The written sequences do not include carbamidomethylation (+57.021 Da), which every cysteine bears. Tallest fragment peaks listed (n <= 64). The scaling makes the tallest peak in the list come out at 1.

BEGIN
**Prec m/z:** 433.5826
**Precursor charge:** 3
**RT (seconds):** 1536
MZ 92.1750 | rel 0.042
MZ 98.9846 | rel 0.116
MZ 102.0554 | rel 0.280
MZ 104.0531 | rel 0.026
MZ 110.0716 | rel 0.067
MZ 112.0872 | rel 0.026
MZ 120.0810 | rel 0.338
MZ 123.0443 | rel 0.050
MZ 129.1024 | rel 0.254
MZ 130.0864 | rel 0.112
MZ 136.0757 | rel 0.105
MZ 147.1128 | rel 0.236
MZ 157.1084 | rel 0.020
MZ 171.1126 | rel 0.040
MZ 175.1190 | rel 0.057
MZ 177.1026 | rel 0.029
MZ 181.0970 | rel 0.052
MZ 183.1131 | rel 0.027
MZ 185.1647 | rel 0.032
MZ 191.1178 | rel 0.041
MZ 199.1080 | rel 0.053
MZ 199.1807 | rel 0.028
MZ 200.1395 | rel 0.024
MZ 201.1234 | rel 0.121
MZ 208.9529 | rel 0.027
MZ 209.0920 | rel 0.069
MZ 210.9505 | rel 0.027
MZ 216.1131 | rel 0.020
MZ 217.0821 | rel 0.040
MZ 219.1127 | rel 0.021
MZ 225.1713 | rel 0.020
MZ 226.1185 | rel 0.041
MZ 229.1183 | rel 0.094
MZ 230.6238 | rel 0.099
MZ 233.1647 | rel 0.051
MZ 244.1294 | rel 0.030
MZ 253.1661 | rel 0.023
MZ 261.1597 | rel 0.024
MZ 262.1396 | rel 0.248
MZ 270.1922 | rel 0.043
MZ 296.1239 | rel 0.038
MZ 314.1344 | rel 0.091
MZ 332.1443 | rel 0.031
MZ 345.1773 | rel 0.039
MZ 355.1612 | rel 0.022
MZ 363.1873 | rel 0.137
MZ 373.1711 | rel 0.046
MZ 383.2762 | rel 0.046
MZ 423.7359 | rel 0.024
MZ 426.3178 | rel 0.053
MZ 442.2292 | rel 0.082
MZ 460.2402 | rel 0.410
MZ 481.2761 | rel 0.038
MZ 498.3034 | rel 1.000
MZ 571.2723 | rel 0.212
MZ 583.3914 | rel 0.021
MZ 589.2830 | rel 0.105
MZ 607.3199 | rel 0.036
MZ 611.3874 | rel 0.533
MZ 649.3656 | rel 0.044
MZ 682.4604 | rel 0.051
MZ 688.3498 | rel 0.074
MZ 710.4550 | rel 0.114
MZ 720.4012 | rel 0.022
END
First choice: RLIDIVEPTDK
Conf.: almost certain, 99%
Next best: none in contention
Elemental formula: C57H99N15O19
Error: +1.4 ppm
Matched intensity: 75%
Bond coverage: 9 of 10
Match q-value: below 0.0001
From protein: Small ribosomal subunit protein uS10 (rpsJ, B6EPS4)
Protein positions: 72-82
Taxon: Aliivibrio salmonicida
Precursor neutral mass: 1297.726 Da
Fragment ions: {"102.0554": "imm E", "112.0872": "imm R-NH3", "129.1024": "y1-H2O+", "130.0864": "y1-NH3+", "147.1128": "y1+", "171.1126": "int. PT-CO", "181.0970": "int. PT-H2O", "199.1080": "int. PT", "201.1234": "int. ID-CO", "217.0821": "int. TD", "229.1183": "int. ID", "230.6238": "y4++", "244.1294": "y2-H2O+", "253.1661": "b2-NH3+", "262.1396": "y2+", "270.1922": "b2+", "296.1239": "int. PTD-H2O", "314.1344": "int. PTD", "345.1773": "y3-H2O+", "363.1873": "y3+", "383.2762": "b3+", "442.2292": "y4-H2O+", "460.2402": "y4+", "481.2761": "b4-NH3+", "498.3034": "b4+", "571.2723": "y5-H2O+", "583.3914": "a5+", "589.2830": "y5+", "611.3874": "b5+", "682.4604": "a6+", "688.3498": "y6+", "710.4550": "b6+"}

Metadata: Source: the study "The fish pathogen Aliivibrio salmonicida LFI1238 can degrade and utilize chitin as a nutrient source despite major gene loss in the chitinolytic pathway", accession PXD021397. The sample analysed here came from Aliivibrio salmonicida LFI1238. Recorded for this sample: strain: LFI1238; medium: minimal medium with 1% beta-chitin as sole carbon source; time: mid-exponential phase. Proteolysis: trypsin. Instrument: Q Exactive; fragmentation: HCD.